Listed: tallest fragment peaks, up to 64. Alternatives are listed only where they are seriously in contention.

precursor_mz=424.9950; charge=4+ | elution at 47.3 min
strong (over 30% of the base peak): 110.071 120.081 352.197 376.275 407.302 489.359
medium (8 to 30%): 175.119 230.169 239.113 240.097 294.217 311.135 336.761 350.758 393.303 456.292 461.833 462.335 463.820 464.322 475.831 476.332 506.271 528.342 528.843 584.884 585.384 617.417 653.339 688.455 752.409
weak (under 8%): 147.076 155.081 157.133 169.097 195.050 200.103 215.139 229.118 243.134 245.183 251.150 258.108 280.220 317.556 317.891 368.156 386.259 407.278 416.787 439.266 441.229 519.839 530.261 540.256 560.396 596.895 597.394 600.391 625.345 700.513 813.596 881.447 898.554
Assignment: THLPGFVEQAGALK(tmt) (confident, 99%)
Theoretical neutral mass: 1695.9511 Da
Precursor error: -0.1 ppm
Intensity explained: 53%
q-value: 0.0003
Protein: Peroxiredoxin-5, mitochondrial (Prdx5, P99029)
Position in protein: 99-112
Taxon: Mus musculus
Order not fixed by the main ion series: T1-H2, P4-G5
What each peak is:
y1	376.275
imm. H	110.071
imm. F	120.081
b3	352.197
y2	489.359
tag ion	230.169
b6	653.339
b2	239.113
y4	617.417
int(EQ-H2O)	240.097
y5	688.455
b7	752.409
b5	506.271
y3	560.396
b8	881.447
int(EQ)	258.108
y2 2+	245.183
int(VE)	229.118
y4-NH3	600.391
a6	625.345
int(HL)	251.150
int(PGFVE)	530.261
b8 2+	441.229
int(PG)	155.081
int(QA)	200.103

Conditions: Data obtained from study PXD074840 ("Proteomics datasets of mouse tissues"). The sample derives from Mus musculus. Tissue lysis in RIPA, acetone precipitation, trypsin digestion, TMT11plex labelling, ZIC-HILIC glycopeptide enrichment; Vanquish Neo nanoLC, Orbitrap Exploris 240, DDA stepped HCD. Conditions of this sample: strain: C57BL/6N; sex: male and female mixed in TMT set. Digested with trypsin. How were the spectra acquired? On Orbitrap Exploris 240, using HCD.